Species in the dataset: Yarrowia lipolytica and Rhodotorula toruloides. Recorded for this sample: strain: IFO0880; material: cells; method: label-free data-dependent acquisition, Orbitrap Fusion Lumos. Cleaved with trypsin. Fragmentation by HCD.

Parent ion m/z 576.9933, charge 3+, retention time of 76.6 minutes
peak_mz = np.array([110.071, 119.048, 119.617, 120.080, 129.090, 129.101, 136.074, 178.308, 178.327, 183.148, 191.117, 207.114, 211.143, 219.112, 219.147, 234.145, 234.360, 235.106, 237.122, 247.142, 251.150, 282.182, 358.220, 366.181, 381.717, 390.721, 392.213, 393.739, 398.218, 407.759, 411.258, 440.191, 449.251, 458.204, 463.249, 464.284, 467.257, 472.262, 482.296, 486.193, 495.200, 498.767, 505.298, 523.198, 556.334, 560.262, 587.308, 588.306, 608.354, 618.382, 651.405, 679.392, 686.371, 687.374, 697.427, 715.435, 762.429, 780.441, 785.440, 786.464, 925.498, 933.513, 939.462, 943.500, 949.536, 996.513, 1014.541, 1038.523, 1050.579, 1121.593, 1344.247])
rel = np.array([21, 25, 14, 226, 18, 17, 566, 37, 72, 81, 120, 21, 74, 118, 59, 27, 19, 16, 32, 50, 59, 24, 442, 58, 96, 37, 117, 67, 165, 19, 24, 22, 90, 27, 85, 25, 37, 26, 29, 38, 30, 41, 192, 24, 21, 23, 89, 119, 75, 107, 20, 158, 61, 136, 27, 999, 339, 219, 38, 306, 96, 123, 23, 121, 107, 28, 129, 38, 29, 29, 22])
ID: IHFPLATYAPIISASK
Conf.: almost certain, 99%
Molecular formula: C83H129N19O21
Error: -1.7 ppm
Matched intensity: 75%
Bond coverage: 11 of 15
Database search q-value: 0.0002
Order not fixed by the main ion series: I1-H2, P4-L5, S13-A14, S15-K16
Annotated peaks:
| m/z | ion |
|---|---|
| 715.435 | y7 |
| 136.074 | imm Y |
| 358.220 | y7++ |
| 762.429 | b7-H2O |
| 786.464 | y8 |
| 120.080 | imm F |
| 780.441 | b7 |
| 505.298 | y5 |
| 398.218 | b3 |
| 679.392 | b6 |
| 1014.541 | b9 |
| 943.500 | b8 |
| 392.213 | y4 |
| 618.382 | y6 |
| 949.536 | y9 |
| 381.717 | b7-H2O++ |
| 925.498 | b8-H2O |
| 463.249 | b8-H2O++ |
| 183.148 | internal PL-CO |
| 608.354 | b5 |
| 211.143 | internal PL |
| 393.739 | y8++ |
| 251.150 | b2 |
| 498.767 | b9-H2O++ |
| 390.721 | b7++ |
| 1050.579 | y10 |
| 482.296 | internal PIISA |
| 697.427 | y7-H2O |
| 234.145 | y2 |
| 411.258 | internal PIIS |
| 282.182 | internal PLA |
| 110.071 | imm H |
| 207.114 | internal YA-CO |
| 129.101 | y1-H2O |
| 235.106 | internal YA |